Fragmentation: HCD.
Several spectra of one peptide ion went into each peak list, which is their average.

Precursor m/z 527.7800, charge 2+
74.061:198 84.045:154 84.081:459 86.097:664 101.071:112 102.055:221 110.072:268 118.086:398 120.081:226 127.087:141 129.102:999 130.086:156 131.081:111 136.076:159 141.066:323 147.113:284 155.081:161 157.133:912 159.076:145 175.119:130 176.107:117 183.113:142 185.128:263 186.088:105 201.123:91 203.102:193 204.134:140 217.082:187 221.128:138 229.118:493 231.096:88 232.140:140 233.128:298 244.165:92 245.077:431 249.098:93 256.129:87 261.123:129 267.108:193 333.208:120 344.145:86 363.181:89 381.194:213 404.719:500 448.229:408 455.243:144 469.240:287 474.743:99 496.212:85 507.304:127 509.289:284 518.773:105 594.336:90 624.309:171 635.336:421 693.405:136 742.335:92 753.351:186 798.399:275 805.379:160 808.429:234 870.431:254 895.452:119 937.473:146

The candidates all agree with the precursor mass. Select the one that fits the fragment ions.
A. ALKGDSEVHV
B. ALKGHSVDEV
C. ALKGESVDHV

B, which is ALKGHSVDEV. b and y ions matched: 6 for A, 11 for B and 6 for C.

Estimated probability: 0.99
Labelled peaks: 157.133 -> a2; 86.097 -> imm L/I; 404.719 -> b8^2; 229.118 -> y2-H2O; 84.081 -> imm K-NH3; 118.086 -> y1; 469.240 -> b9^2; 110.072 -> imm H; 185.128 -> b2; 870.431 -> y8; 808.429 -> b8; 102.055 -> imm E; 381.194 -> internal GHSV; 84.045 -> imm E-H2O; 937.473 -> b9; 693.405 -> b7; 507.304 -> b5; 518.773 -> prec-H2O^2; 742.335 -> y7; 594.336 -> b6; 344.145 -> y3-H2O